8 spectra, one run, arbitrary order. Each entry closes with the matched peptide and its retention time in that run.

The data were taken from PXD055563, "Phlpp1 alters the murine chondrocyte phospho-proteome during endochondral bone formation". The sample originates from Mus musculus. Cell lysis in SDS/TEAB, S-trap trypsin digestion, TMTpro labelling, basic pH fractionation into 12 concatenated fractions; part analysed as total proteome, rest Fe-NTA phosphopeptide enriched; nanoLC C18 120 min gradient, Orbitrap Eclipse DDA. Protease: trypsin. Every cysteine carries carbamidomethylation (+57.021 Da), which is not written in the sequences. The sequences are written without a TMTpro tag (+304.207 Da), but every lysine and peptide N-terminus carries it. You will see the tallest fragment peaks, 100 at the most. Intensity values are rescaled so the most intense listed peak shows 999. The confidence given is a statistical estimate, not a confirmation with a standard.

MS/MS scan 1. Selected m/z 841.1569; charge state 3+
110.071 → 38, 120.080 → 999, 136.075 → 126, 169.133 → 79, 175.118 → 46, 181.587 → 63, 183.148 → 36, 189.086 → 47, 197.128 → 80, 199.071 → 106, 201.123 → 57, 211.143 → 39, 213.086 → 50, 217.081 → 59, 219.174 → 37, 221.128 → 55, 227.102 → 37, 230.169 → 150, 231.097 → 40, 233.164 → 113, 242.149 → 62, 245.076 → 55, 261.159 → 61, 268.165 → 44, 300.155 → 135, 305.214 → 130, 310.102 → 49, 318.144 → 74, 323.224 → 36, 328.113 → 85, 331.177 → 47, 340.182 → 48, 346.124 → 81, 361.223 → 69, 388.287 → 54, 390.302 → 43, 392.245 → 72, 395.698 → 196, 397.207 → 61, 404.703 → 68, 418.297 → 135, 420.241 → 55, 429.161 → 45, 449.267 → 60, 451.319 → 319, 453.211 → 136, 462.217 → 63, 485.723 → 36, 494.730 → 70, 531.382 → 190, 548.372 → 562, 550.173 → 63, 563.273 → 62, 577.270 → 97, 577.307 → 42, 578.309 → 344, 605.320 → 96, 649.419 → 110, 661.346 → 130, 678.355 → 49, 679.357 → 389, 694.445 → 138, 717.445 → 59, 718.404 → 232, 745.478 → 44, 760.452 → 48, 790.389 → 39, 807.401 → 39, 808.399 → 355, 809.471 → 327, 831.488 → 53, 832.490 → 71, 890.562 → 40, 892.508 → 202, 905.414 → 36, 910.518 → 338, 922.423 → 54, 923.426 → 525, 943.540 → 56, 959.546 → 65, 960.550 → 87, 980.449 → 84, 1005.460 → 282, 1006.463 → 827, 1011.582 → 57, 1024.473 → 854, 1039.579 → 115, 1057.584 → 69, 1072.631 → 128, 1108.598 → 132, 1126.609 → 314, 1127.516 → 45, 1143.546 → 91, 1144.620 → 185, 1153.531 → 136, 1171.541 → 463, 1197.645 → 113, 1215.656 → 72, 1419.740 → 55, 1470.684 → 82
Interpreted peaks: 451.32 y1+ +K; 548.37 y2+ +P; 649.42 y3+ +T; 890.56 y5+ +LQ; 418.30 b1+ +L; 531.38 b2+ +L; 694.45 b3+ +Y; 809.47 b4+ +D; 910.52 b5+ +T; 1057.58 b6+ +F; 1144.62 b7+ +S; 1215.66 b8+ +A; 1419.74 b10+ +FG; 760.45 y4-NH3+; 892.51 b5-H2O+; 1039.58 b6-H2O+; 1126.61 b7-H2O+; 1197.65 b8-H2O+; 390.30 a1+; 453.21 internal FSAF; 120.08 imm(F); 136.08 imm(Y); 305.21 tag ion
Peptide matches:
- LLYDTFSAFGVILQTPK (prob. 0.99)
Recorded at 132.7 min

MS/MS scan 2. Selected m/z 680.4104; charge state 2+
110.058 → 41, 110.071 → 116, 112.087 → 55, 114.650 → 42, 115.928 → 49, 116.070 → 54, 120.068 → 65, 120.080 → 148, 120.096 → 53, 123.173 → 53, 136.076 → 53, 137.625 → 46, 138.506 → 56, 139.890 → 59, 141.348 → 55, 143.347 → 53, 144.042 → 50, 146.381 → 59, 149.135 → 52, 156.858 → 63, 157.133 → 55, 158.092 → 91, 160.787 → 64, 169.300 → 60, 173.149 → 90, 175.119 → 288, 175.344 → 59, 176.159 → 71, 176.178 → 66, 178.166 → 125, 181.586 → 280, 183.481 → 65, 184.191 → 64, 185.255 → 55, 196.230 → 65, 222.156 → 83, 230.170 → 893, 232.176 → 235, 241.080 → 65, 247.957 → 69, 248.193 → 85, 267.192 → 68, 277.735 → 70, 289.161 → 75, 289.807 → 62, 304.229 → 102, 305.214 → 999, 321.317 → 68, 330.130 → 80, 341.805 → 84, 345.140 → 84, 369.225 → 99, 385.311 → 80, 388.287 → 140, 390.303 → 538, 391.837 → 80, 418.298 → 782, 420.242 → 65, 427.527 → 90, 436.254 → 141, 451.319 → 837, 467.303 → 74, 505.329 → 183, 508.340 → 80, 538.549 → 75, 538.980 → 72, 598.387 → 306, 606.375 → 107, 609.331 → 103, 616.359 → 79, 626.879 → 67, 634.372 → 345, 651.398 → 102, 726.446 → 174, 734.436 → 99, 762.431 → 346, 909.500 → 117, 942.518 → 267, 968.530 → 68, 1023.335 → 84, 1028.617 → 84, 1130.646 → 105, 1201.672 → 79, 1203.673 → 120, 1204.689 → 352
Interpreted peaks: 451.32 y1+ +K; 598.39 y2+ +F; 726.45 y4+ +AG; 942.52 y6+ +SE; 418.30 b1+ +L; 505.33 b2+ +S; 634.37 b3+ +E; 762.43 b5+ +AG; 909.50 b6+ +F; 616.36 b3-H2O+; 390.30 a1+; 606.38 a3+; 734.44 a5+; 345.14 internal SEAG; 120.08 imm(F); 305.21 tag ion
Peptide matches:
- LSEAGFK (prob. 0.90)
Recorded at 67.6 min

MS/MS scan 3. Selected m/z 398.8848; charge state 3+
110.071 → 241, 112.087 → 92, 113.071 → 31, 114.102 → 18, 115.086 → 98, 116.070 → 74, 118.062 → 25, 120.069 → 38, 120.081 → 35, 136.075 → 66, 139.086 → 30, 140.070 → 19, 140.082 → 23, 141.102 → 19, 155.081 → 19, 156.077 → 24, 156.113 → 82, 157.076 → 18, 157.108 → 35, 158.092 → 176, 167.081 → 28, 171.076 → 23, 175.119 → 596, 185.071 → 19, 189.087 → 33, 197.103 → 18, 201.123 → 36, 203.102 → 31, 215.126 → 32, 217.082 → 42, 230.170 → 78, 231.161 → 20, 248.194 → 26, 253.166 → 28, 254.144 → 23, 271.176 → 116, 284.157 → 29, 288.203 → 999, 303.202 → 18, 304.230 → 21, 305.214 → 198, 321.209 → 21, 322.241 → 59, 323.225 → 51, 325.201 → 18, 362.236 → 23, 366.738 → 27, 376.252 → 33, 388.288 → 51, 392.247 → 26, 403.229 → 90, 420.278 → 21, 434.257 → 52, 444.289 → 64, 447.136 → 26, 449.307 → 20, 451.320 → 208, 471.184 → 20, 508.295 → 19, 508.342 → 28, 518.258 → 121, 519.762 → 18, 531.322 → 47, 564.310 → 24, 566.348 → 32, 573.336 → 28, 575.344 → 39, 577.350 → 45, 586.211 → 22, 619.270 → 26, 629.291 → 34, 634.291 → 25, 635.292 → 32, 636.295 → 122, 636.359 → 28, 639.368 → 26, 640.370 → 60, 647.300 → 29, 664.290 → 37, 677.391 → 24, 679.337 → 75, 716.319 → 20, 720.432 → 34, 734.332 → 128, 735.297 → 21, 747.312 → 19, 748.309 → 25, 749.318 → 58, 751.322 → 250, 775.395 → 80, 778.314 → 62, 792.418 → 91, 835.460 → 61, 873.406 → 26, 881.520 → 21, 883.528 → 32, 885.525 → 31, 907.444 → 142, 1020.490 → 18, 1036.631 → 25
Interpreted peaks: 175.12 y1+ +R; 288.20 y2+ +L; 403.23 y3+ +D; 518.26 y4+ +D; 647.30 y5+ +E; 734.33 y6+ +S; 231.16 b1++ +R; 677.39 b3+ +SE; 792.42 b4+ +D; 907.44 b5+ +D; 157.11 y1-H2O+; 158.09 y1-NH3+; 271.18 y2-NH3+; 629.29 y5-H2O+; 716.32 y6-H2O+; 531.32 b2-NH3+; 775.40 b4-NH3+; 189.09 internal SE-CO; 217.08 internal SE; 447.14 internal SEDD; 112.09 imm(R-NH3); 305.21 tag ion
Peptide matches:
- RSEDDLR (prob. 0.99)
Recorded at 22.2 min

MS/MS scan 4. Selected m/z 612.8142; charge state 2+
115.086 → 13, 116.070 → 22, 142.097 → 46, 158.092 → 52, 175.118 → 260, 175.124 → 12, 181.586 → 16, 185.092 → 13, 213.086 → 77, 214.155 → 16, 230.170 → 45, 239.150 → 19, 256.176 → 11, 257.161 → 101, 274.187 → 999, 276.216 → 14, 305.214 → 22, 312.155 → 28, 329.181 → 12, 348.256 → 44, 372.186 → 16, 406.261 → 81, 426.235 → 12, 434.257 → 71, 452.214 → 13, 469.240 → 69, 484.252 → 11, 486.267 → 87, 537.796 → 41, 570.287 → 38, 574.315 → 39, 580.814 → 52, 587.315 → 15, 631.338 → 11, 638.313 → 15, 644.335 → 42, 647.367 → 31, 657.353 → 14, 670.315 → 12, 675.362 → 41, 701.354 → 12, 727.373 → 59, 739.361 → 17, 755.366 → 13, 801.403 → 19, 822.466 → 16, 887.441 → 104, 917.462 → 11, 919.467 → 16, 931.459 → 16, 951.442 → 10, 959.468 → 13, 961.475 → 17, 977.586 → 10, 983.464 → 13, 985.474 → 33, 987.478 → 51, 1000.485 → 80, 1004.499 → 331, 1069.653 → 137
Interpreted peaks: 175.12 y1+ +R; 274.19 y2+ +V; 486.27 y4+ +PD; 587.32 y5+ +T; 644.34 y6+ +G; 434.26 b1+ +E; 638.31 b3+ +M(+15.99)G; 739.36 b4+ +T; 951.44 b6+ +PD; 158.09 y1-NH3+; 256.18 y2-H2O+; 257.16 y2-NH3+; 372.19 y3-NH3+; 469.24 y4-NH3+; 570.29 y5-NH3+; 727.37 y7-CH4SO+; 574.32 b3-CH4SO+; 675.36 b4-CH4SO+; 887.44 b6-CH4SO+; 406.26 a1+; 580.81 p-CH4SO++; 185.09 internal PD-CO; 213.09 internal PD; 312.16 internal PDV; 305.21 tag ion
Peptide matches:
- EM(+15.99)GTPDVR (prob. 0.99)
Recorded at 31.8 min

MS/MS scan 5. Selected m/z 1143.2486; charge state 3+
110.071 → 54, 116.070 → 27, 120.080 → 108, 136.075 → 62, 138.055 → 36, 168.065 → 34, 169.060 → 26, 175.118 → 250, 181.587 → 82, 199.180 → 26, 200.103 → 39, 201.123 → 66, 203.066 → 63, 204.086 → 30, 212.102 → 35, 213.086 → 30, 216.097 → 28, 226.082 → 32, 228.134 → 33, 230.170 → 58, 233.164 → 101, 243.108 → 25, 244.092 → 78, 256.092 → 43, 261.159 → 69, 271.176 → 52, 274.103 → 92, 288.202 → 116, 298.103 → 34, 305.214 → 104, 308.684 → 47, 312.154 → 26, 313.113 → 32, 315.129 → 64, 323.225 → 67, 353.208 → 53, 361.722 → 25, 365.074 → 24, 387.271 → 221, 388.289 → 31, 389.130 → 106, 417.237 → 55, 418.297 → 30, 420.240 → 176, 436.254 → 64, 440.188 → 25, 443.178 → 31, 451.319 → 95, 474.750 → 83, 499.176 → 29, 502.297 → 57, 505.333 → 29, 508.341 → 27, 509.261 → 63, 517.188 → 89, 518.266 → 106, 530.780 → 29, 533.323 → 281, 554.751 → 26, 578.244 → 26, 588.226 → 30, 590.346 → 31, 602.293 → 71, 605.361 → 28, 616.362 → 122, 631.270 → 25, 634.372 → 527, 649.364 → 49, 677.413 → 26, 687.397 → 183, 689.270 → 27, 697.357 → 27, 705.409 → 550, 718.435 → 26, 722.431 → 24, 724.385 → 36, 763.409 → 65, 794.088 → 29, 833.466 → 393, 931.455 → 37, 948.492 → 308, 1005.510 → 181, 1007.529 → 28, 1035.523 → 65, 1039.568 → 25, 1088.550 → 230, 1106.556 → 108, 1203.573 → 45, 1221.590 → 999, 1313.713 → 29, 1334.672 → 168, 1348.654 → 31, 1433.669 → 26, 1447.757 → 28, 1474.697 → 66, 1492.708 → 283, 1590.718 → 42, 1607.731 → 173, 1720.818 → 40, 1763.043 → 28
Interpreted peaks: 175.12 y1+ +R; 288.20 y2+ +I; 387.27 y3+ +V; 502.30 y4+ +D; 649.36 y5+ +F; 763.41 y6+ +N; 474.75 y8++ +NA; 1005.51 y9+ +G; 1348.65 y12+ +QNT; 1492.71 y14+ +GS; 1607.73 y15+ +D; 1720.82 y16+ +I; 420.24 b1+ +D; 533.32 b2+ +I; 634.37 b3+ +T; 705.41 b4+ +A; 833.47 b5+ +Q; 948.49 b6+ +D; 1035.52 b7+ +S; 1106.56 b8+ +A; 1221.59 b9+ +D; 1334.67 b10+ +I; 1447.76 b11+ +I; 271.18 y2-NH3+; 602.29 y11-NH3++; 1474.70 y14-H2O+; 1590.72 y15-NH3+; 616.36 b3-H2O+; 687.40 b4-H2O+; 1088.55 b8-H2O+; 1203.57 b9-H2O+; 505.33 a2+; 677.41 a4+; 1007.53 a7+; 200.10 internal AQ; 203.07 internal DS; 216.10 internal SQ; 233.16 internal IF-CO; 243.11 internal QN; 244.09 internal QD; 256.09 internal DSA-H2O; 261.16 internal IF; 274.10 internal DSA; 315.13 internal AQD; 389.13 internal DSAD; 120.08 imm(F); 305.21 tag ion
Peptide matches:
- DITAQDSADIIFLIDGSQNTGNANFDVIR (prob. 0.99)
Recorded at 123.8 min

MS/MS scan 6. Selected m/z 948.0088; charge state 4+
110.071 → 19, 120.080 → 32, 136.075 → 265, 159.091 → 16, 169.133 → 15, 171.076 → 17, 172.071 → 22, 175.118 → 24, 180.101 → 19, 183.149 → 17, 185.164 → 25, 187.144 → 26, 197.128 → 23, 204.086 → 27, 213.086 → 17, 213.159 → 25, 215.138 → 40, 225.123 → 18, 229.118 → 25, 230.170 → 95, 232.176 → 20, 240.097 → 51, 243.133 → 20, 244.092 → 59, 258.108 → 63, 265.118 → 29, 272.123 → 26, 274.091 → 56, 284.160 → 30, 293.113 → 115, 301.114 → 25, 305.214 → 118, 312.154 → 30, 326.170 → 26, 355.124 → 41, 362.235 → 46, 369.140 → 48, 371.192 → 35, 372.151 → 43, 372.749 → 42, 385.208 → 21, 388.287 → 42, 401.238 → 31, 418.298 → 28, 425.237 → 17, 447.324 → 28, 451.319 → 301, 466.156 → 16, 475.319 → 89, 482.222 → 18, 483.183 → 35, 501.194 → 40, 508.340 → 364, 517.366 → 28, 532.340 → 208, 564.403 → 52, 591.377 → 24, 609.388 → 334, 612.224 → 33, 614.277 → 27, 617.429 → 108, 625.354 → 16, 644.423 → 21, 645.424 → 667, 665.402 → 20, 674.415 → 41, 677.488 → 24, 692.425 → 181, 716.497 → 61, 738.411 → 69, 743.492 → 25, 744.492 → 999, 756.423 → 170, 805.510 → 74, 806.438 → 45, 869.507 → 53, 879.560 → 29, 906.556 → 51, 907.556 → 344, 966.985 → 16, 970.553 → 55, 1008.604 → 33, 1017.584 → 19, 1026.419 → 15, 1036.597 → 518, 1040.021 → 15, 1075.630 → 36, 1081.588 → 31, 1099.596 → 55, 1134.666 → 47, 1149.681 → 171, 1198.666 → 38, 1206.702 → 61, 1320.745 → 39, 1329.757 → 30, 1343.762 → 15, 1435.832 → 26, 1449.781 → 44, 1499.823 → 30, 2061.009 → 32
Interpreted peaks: 451.32 y1+ +K; 508.34 y2+ +G; 609.39 y3+ +T; 756.42 y4+ +M(+15.99); 869.51 y5+ +L; 970.55 y6+ +T; 1099.60 y7+ +E; 1198.67 y8+ +V; 1499.82 y11+ +STL; 362.24 b1+ +G; 475.32 b2+ +L; 532.34 b3+ +G; 645.42 b4+ +L; 744.49 b5+ +V; 907.56 b6+ +Y; 1036.60 b7+ +E; 1149.68 b8+ +L; 1206.70 b9+ +G; 1320.75 b10+ +N; 1449.78 b11+ +E; 591.38 y3-H2O+; 692.43 y4-CH4SO+; 738.41 y4-H2O+; 805.51 y5-CH4SO+; 906.56 y6-CH4SO+; 1081.59 y7-H2O+; 1134.67 y8-CH4SO+; 1435.83 y11-CH4SO+; 2061.01 b16-NH3+; 447.32 a2+; 617.43 a4+; 716.50 a5+; 879.56 a6+; 1008.60 a7+; 172.07 internal GN; 185.16 internal LV-CO; 187.14 internal TL-CO; 197.13 internal TL-H2O; 213.16 internal LV; 215.14 internal TL; 225.12 internal EL-H2O; 229.12 internal VE; 240.10 internal EQ-H2O; 243.13 internal EL; 244.09 internal NE; 258.11 internal EQ; 265.12 internal YE-CO; 293.11 internal YE; 301.11 internal GNE; 371.19 internal QEL; 372.15 internal NEQ; 401.24 internal LVST; 501.19 internal EQDQ; 136.08 imm(Y); 305.21 tag ion
Peptide matches:
- GLGLVYELGNEQDQQELVSTLVETLM(+15.99)TGK (prob. 0.99)
Recorded at 132.9 min

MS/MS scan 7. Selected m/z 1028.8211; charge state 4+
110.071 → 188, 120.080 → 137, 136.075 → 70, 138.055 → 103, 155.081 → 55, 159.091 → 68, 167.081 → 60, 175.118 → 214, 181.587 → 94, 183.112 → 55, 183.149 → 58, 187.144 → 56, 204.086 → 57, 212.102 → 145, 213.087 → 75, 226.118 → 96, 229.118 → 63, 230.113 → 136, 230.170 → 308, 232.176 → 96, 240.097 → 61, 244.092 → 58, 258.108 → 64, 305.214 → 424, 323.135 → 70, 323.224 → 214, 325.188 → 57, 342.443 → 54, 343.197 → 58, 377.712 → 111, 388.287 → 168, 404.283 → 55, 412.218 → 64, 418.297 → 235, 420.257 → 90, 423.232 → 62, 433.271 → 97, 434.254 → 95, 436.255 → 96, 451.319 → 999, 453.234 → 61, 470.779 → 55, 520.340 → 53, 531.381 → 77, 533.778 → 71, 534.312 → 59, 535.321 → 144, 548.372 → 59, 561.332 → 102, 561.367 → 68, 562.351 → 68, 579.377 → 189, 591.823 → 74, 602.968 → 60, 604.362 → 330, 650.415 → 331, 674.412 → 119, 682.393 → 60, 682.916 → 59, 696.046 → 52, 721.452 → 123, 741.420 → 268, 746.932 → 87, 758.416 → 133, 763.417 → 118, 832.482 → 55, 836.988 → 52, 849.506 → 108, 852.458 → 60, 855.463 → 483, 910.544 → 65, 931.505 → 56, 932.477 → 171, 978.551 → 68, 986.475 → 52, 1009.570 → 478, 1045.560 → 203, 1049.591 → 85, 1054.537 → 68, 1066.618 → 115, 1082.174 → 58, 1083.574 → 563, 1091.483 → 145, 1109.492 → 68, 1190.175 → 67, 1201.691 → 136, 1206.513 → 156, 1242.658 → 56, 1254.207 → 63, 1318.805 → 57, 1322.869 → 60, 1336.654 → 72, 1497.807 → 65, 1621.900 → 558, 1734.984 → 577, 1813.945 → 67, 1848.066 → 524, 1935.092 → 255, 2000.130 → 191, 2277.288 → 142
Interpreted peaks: 451.32 y1+ +K; 579.38 y2+ +Q; 650.42 y3+ +A; 721.45 y4+ +A; 849.51 y5+ +Q; 978.55 y6+ +E; 1049.59 y7+ +A; 433.27 b1+ +Q; 561.33 b2+ +Q; 674.41 b3+ +L; 746.93 b7++; 1621.90 b8+ +E; 1734.98 b9+ +L; 1848.07 b10+ +I; 1935.09 b11+ +S; 2277.29 b14+ +TLQ; 561.37 y2-H2O+; 562.35 y2-NH3+; 832.48 y5-NH3+; 1009.57 b12-H2O++; 325.19 internal TLQ-H2O; 343.20 internal TLQ; 305.21 tag ion
Peptide matches:
- QQLQEKEELISTLQTQLSQTQAEQAAQK (prob. 0.99)
Recorded at 110.0 min

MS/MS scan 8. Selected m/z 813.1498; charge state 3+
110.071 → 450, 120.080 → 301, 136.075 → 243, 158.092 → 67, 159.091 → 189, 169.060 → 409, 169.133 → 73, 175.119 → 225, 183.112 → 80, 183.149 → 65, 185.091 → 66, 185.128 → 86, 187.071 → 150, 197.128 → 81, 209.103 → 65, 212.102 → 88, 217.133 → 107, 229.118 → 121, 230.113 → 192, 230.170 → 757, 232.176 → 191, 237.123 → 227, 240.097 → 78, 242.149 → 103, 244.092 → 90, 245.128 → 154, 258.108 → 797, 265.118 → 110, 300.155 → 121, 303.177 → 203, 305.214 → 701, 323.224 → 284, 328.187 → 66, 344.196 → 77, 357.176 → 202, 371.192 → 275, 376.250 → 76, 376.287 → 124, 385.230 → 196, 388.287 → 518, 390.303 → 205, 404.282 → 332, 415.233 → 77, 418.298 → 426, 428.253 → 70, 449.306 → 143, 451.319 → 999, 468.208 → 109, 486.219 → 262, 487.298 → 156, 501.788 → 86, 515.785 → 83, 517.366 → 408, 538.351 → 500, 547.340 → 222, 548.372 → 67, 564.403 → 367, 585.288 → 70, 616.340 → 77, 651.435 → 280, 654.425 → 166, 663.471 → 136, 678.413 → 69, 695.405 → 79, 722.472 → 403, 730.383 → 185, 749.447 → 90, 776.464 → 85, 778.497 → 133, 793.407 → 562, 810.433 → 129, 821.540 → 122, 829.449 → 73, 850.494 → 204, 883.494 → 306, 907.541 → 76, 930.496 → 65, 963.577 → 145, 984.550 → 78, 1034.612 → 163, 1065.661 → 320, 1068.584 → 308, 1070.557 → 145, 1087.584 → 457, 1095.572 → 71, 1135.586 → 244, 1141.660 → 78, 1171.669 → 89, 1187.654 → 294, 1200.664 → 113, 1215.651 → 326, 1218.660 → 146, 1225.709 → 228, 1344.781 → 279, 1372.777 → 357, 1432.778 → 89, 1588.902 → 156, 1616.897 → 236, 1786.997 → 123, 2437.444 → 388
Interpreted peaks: 451.32 y1+ +K; 538.35 y2+ +S; 651.44 y3+ +L; 722.47 y4+ +A; 821.54 y5+ +V; 1065.66 y7+ +PF; 418.30 b1+ +L; 547.34 b2+ +E; 793.41 b4+ +MD; 1225.71 b5+ +K; 1372.78 b6+ +F; 1616.90 b8+ +PF; 1787.00 b10+ +VA; 390.30 a1+; 1344.78 a6+; 1588.90 a8+; 2437.44 p+; 344.20 internal PFV; 415.23 internal PFVA; 695.41 internal DKF; 120.08 imm(F); 305.21 tag ion
Peptide matches:
- LEMDKFPFVALSK (prob. 0.99)
Recorded at 113.2 min